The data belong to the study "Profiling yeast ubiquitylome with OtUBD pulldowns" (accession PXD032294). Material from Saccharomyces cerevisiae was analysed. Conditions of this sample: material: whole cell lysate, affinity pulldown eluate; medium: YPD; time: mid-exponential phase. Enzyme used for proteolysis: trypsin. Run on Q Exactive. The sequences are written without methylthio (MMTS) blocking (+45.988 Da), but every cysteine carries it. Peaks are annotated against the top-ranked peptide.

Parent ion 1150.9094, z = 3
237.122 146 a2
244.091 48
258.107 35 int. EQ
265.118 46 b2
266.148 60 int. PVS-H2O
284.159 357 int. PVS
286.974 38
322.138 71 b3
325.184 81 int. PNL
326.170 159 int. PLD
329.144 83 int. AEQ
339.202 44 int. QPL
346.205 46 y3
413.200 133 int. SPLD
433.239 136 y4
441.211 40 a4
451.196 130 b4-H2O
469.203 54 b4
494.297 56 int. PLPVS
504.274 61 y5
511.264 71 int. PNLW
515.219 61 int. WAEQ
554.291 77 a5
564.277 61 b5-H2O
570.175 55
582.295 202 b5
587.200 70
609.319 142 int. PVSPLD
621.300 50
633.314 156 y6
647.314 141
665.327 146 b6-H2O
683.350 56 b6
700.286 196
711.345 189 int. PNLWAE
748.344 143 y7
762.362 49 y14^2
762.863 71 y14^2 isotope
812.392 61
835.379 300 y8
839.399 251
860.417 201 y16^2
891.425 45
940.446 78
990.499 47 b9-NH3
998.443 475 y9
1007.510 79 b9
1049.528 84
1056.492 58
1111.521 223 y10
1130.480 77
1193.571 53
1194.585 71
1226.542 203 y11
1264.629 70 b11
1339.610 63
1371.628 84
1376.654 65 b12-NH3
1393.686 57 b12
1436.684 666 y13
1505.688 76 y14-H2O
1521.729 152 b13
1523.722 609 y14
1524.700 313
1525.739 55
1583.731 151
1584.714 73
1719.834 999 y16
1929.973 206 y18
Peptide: TYGFLTPNLWAEQPLPVSPLDIYSDEASAQK
Match confidence: 99%
Modified residues: none
Formula: C159H236N36O50
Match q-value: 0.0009
Source protein: Small ribosomal subunit protein uS5 (RPS2, P25443)
Protein positions: 221-251
Measured neutral mass: 3449.706 Da
Termini: one end was not made by the enzyme
Order taken from the database: T1-Y2, P7-L9, W10-A11, P14-L15, P16-V17, P19-L20, A29-K31